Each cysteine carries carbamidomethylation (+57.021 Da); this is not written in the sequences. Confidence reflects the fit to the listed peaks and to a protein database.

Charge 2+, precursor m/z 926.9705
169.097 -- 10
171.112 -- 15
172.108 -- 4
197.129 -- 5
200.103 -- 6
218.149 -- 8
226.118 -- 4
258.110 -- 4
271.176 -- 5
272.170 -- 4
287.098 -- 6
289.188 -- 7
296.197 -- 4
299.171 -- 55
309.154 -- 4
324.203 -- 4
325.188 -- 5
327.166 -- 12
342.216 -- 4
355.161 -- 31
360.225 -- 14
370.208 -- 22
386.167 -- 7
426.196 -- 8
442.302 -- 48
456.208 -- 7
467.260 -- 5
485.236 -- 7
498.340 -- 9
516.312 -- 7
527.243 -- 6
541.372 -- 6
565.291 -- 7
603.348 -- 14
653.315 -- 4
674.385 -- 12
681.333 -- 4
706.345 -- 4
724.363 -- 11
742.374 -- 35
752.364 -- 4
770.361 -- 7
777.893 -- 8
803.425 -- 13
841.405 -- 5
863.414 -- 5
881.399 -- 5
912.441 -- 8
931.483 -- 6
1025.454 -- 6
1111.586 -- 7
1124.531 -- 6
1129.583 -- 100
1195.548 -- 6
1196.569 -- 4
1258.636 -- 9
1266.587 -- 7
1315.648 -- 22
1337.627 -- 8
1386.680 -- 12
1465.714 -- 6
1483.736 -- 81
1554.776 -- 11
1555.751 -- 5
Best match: GLQAPAGEPTQEASGVAAAK [99%]
Molecular formula: C78H129N23O29 | Mass error: -3.3 ppm | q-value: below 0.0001 | Species: Homo sapiens | Observed mass: 1851.926 Da
Identified fragments: y12 1129.583, y16 1483.736, b3 299.171, y16^2 742.374, internal-PAGE 355.161, y14 1315.648, b4 370.208, b2 171.112, y4 360.225, y7 603.348, y9 803.425, y8 674.385, y15 1386.680, internal-PTQ 327.166, b8 724.363, y17 1554.776, internal-AP 169.097, y13 1258.636, y2 218.149, y17^2 777.893, b14 1337.627, y12^2 565.291, internal-EPTQ 456.208, y3 289.188, y6 516.312, y12-18 1111.586, internal-QA 200.103, y10 931.483, y16-18 1465.714, internal-PTQEA 527.243, b5 467.260, a3 271.176, internal-QA-28 172.108, internal-PAG 226.118, internal-QE 258.110, internal-PTQ-18 309.154, b8-18 706.345

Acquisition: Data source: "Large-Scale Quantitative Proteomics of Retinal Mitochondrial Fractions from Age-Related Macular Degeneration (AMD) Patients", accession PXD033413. Sample from Homo sapiens. Sample details: material: retinal pigment epithelium, organelle-enriched fraction; clinical group: no AMD (Minnesota Grading System stage 1). The digesting enzyme was trypsin. MS used: Orbitrap Fusion Lumos.